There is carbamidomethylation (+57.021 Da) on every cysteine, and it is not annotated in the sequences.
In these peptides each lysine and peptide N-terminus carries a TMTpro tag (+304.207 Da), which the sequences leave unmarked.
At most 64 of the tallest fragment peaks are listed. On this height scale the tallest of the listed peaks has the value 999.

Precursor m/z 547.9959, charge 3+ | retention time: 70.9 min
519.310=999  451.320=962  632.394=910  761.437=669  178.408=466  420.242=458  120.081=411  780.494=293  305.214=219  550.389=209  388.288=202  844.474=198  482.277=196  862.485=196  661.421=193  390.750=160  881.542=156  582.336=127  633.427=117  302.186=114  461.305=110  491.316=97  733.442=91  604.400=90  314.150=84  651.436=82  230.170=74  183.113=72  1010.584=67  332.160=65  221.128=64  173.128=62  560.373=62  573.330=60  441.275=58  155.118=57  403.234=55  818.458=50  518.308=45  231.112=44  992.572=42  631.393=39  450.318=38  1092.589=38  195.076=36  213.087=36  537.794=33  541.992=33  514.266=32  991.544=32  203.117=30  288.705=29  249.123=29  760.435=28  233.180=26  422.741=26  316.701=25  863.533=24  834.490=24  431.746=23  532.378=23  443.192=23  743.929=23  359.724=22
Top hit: DVLETFT(-18.01)VK, fair
Observed mass: 1640.966 Da
Marked peaks: imm(F) 120.081; internal T(-18.01)V-28 155.118; internal T(-18.01)V 183.113; internal FT(-18.01)-28 203.117; internal TF-28 221.128; internal FT(-18.01) 231.112; internal TF 249.123; cleaved tag 305.214; internal TFT(-18.01)-18 314.150; internal TFT(-18.01) 332.160; y4^2+ 390.750; b1 420.242; y5^2+ 441.275; y1 451.320; a2 491.316; b2 519.310; y2-18 532.378; precursor-18^3+ 541.992; y2 550.389; a3 604.400; b3 632.394; y3 633.427; a4 733.442; b4 761.437; y4 780.494; a5 834.490; b5-18 844.474; b5 862.485; y5-18 863.533; y5 881.542; b6-18 991.544; y6-18 992.572; y6 1010.584; b7 1092.589

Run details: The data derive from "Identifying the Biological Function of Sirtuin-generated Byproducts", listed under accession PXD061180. Sample: Homo sapiens. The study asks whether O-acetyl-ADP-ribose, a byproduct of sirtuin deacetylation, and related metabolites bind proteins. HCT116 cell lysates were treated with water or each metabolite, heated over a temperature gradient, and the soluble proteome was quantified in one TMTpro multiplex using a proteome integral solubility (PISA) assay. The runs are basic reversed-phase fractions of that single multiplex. Sample details: strain: HCT116; material: cell lysate; extract: soluble fraction after 48-58 °C heat gradient; multiplexed treatments: water control, O-acetyl-ADP-ribose, ADP-ribose, nicotinamide, NAD, AMP (1 mM each). The peptides result from digestion with trypsin. For these measurements the instrument was Orbitrap Fusion Lumos and fragmentation was done by HCD.